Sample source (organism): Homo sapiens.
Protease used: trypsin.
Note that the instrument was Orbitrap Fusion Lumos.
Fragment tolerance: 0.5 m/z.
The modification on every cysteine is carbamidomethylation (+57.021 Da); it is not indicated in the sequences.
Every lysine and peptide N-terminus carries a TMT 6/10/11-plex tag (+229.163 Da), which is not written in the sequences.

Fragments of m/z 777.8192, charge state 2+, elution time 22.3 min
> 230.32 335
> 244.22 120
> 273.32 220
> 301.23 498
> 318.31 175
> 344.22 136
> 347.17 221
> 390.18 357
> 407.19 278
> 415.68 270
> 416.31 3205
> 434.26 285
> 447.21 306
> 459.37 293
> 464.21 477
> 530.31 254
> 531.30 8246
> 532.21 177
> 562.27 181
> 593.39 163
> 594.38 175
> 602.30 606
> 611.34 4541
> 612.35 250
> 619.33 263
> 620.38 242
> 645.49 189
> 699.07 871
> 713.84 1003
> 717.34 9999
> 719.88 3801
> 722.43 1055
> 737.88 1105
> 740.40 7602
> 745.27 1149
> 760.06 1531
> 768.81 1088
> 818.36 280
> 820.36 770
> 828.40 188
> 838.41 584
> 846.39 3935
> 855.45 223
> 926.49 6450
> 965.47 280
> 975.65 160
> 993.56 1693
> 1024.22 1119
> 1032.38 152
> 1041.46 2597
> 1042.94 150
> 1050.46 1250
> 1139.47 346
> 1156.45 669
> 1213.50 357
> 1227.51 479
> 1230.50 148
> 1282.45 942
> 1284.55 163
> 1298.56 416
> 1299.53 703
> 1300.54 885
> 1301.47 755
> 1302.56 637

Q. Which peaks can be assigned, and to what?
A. y4 562.27, y6 838.41, y8 1024.22, y9 1139.47, b1 301.23, b2 416.31, b3 531.30, b4 602.30, b5 717.34, b6 846.39, b7 993.56, b8 1050.46, b9 1213.50, y2-H3PO4 244.22, y3-H3PO4 407.19, y4-H3PO4 464.21, y5-H3PO4 611.34, y6-H3PO4 740.40, y6-H2O 820.36, y7-H3PO4 855.45, y8-H3PO4 926.49, y9-H3PO4 1041.46, y10-H3PO4 1156.45, b6-H2O 828.40, b10-H3PO4 1282.45, a1 273.32, a6 818.36, a7 965.47, parent-H2O 2+ 768.81, b3 isotope 532.21, y5-H3PO4 isotope 612.35

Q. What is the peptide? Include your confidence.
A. ADDADEFGYS[Phospho]R
Confidence: 99%

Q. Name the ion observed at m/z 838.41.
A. The ion y6 accounts for m/z 838.41: the last 6 residues (EFGYSR), charge 1+.